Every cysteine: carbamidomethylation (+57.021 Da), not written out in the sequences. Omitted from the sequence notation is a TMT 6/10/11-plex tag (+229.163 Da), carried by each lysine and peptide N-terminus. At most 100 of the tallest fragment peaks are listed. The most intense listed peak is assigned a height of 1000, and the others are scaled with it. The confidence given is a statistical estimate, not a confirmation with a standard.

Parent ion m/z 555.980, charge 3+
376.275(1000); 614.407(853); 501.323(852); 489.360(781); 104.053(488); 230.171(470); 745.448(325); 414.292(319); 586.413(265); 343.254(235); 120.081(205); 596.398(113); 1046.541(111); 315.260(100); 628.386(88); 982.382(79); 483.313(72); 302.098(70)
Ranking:
* LASLMADDMLK (near certain, 99%)
Modifications: only the fixed ones | Elemental formula: C67[13C]8H130N14[15N]2O21S2 | Theoretical neutral mass: 1664.9247 Da | Cleavages seen: 8 of 10 | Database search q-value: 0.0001 | Species: Danio rerio
Peaks accounted for: {"376.28": "y1", "489.36": "y2", "343.25": "b1", "414.29": "b2", "501.32": "b3", "614.41": "b4", "745.45": "b5", "1046.54": "b8", "483.31": "b3-H2O", "596.40": "b4-H2O", "315.26": "a1", "586.41": "a4", "302.10": "int(ADD)", "104.05": "M immonium", "230.17": "whole tag"}

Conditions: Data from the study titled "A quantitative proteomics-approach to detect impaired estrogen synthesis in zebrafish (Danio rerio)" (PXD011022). The material is from Danio rerio. Recorded for this sample: material: liver; time: 21 days exposure. The proteins underwent trypsin digestion. The measurements were made on Q Exactive.